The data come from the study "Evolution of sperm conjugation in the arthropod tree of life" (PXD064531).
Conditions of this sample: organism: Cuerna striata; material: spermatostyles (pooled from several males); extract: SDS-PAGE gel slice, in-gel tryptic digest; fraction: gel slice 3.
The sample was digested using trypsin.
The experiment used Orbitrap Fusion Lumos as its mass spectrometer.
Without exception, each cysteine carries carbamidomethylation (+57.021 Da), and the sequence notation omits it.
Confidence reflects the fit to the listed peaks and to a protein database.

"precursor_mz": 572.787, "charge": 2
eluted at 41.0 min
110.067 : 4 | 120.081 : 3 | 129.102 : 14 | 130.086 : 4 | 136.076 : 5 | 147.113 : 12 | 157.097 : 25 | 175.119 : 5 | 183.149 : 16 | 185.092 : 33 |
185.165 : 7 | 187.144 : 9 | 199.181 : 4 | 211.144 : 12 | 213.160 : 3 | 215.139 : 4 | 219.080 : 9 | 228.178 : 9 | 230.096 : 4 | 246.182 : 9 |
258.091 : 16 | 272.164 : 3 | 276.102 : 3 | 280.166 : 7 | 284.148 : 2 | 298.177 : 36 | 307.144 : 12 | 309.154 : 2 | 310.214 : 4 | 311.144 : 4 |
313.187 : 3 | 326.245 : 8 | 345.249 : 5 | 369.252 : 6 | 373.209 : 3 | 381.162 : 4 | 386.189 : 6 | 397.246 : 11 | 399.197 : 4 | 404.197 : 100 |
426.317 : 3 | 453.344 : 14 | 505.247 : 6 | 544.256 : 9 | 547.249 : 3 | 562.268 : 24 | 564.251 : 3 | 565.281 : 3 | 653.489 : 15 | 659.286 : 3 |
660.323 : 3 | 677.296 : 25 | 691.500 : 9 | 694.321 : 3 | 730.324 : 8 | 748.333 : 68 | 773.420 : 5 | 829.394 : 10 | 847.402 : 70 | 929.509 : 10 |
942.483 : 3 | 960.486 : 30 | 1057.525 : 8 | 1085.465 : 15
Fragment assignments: 147.11 (y1), 307.14 (y2), 404.20 (y3), 505.25 (y4), 562.27 (y5), 677.30 (y6), 748.33 (y7), 847.40 (y8), 960.49 (y9), 185.09 (b2), 298.18 (b3), 397.25 (b4), 129.10 (y1-H2O), 130.09 (y1-NH3), 386.19 (y3-H2O), 544.26 (y5-H2O), 659.29 (y6-H2O), 730.32 (y7-H2O), 829.39 (y8-H2O), 942.48 (y9-H2O), 280.17 (b3-H2O), 157.10 (a2), 369.25 (a4), 183.15 (internal PI-CO), 185.17 (internal IV-CO), 211.14 (internal PI), 213.16 (internal IV), 230.10 (internal PC-CO), 258.09 (internal PC), 310.21 (internal PIV)
First choice: SPIVADGTPCK (prob. 0.99)
Modified residues: only the fixed ones
Elemental formula: C48H81N13O17S
Explained intensity: 75%
Cleavages seen: 9 of 10
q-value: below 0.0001